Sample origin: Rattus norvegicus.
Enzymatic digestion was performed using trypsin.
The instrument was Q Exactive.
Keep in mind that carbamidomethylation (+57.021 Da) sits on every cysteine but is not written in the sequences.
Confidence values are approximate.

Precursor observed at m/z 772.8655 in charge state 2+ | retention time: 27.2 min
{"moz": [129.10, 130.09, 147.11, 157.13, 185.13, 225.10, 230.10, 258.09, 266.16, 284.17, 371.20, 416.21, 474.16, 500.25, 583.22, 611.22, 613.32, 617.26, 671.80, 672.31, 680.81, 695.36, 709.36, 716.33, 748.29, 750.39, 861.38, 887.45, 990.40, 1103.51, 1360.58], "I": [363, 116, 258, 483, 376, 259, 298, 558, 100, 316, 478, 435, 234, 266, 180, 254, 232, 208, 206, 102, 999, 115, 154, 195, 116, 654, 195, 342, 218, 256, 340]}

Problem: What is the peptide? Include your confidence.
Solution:
1. IAPCSEHHLESHK (secure)

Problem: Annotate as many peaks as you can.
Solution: 147.11 is y1, 284.17 is y2, 371.20 is y3, 500.25 is y4, 613.32 is y5, 750.39 is y6, 887.45 is y7, 1103.51 is y9, 1360.58 is y11, 680.81 is y11 2+, 716.33 is y12 2+, 185.13 is b2, 129.10 is y1-H2O, 130.09 is y1-NH3, 266.16 is y2-H2O, 671.80 is y11-H2O 2+, 157.13 is a2, 225.10 is int SH, 230.10 is int PC-CO, 258.09 is int PC, 474.16 is int PCSE, 611.22 is int PCSEH, 748.29 is int PCSEHH

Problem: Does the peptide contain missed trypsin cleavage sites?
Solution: No.

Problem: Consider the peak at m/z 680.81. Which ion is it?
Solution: m/z 680.81 corresponds to y11 2+, i.e. the last 11 residues (PCSEHHLESHK), charge 2+.

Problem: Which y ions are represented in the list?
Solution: y1, y2, y3, y4, y5, y6, y7, y9, y11 and y12.

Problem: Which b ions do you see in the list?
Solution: b2.